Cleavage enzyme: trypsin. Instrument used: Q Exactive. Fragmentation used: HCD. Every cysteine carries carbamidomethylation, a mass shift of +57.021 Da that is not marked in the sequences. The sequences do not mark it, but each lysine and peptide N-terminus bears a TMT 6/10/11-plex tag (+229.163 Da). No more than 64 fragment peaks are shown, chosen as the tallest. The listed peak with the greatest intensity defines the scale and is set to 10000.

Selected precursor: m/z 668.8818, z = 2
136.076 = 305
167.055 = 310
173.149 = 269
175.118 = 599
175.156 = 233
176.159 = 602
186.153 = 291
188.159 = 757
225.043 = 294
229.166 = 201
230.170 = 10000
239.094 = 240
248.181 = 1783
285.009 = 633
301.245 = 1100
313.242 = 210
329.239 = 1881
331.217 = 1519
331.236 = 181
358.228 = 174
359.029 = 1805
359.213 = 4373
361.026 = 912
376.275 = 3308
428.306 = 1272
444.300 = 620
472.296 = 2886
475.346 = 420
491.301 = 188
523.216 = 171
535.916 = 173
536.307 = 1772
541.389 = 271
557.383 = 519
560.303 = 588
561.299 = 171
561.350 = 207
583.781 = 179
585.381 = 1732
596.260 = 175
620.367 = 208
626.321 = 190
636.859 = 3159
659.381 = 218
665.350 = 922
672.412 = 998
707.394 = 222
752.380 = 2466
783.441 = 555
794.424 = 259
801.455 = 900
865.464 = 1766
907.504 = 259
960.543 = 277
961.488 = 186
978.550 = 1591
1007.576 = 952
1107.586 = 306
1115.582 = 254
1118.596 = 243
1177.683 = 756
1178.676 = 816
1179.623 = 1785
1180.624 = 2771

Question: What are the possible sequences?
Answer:
  EIISECK, 99%

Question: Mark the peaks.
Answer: whole tag = 230.170, a1 = 331.217, b1 = 359.213, y1 = 376.275, a2 = 444.300, b2 = 472.296, y2 = 536.307, a3 = 557.383, b3 = 585.381, y3 = 665.350, b4 = 672.412, y4 = 752.380, b5-H2O = 783.441, b5 = 801.455, y5 = 865.464, y6-H2O = 960.543, b6 = 961.488, y6 = 978.550

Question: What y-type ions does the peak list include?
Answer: y1, y2, y3, y4, y5 and y6.

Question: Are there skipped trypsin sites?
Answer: No.

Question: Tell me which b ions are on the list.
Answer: b1, b2, b3, b4, b5 and b6.